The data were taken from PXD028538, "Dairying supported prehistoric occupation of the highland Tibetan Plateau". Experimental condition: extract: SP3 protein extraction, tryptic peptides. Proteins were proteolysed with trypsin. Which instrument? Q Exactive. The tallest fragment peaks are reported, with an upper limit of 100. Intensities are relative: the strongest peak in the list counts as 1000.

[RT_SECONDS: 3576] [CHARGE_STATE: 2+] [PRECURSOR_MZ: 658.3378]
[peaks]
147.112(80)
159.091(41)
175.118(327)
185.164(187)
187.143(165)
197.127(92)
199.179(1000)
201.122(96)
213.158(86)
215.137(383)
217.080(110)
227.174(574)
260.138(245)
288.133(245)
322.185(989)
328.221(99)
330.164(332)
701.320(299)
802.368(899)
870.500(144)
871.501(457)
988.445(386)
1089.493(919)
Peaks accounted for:
175.118,y1
322.185,y2
701.320,y5
802.368,y6
988.445,y7
1089.493,y8
227.174,b2
328.221,b3
199.179,a2
187.143,int LT-CO
197.127,int LT-H2O
215.137,int LT
217.080,int TD
260.138,int TW-CO
288.133,int TW
159.091,immonium W
Peptide call: ILTWTYTDFR - very strong, 99%
Mods: none; Formula: C63H90N14O17; Calculated monoisotopic mass: 1314.6608 Da; Error: +0.2 ppm; Explained intensity: 83%; Bonds covered: 6 of 9; Order not fixed by the main ion series: Y6-D8